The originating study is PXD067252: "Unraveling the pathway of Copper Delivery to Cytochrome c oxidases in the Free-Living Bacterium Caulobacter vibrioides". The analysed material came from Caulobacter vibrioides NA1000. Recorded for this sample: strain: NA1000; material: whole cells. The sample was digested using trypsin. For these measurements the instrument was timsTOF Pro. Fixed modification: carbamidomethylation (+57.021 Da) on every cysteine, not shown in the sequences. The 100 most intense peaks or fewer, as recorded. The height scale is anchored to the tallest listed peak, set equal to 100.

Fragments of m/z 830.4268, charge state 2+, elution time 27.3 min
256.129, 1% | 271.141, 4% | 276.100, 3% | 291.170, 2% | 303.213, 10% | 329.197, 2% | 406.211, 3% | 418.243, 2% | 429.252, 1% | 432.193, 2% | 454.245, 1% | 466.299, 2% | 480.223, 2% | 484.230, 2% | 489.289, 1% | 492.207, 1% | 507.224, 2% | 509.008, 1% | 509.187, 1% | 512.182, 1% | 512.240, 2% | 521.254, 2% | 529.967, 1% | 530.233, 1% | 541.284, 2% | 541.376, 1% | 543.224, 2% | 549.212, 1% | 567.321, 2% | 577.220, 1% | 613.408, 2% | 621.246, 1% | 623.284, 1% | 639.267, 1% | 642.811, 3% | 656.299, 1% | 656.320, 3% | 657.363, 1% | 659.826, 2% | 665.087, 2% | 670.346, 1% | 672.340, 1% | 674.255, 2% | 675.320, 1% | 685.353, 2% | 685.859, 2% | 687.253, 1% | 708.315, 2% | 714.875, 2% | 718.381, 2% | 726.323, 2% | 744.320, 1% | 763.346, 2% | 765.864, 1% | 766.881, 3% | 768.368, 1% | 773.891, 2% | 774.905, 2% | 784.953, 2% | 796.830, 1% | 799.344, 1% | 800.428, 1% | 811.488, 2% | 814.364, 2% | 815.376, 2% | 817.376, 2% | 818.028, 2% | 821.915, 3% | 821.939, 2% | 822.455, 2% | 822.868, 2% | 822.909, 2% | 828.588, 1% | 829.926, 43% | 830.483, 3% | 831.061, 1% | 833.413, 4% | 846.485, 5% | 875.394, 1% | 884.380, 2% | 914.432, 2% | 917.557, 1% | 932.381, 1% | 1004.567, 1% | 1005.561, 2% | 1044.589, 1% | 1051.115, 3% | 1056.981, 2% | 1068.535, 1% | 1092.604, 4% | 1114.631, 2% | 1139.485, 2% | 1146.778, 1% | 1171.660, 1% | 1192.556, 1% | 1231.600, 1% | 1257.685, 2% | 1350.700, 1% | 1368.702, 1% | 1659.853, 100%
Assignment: KYNYSSAPFLADKR
Estimated confidence: fairly high, 90%
Other contenders: -
Share of listed intensity explained: 41% | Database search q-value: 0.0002 | From protein: ABC transporter substrate-binding protein (CCNA_02716, A0A0H3CCW7) | Position in protein: 168-181 | Organism: Caulobacter vibrioides | Observed mass: 1658.839 Da | Residues the ladder does not order: K1-Y2, Y4-S5, S6-A7, P8-L10, K13-R14
Peak annotations: 303.21 y2+; 406.21 b3+; 418.24 y3+; 489.29 y4+; 656.30 b5+; 726.32 b6-NH3+; 814.36 b7+; 821.92 precursor-NH3++; 846.49 y7+; 1004.57 y9+; 1350.70 y12-H2O+; 1368.70 y12+; 1659.85 precursor+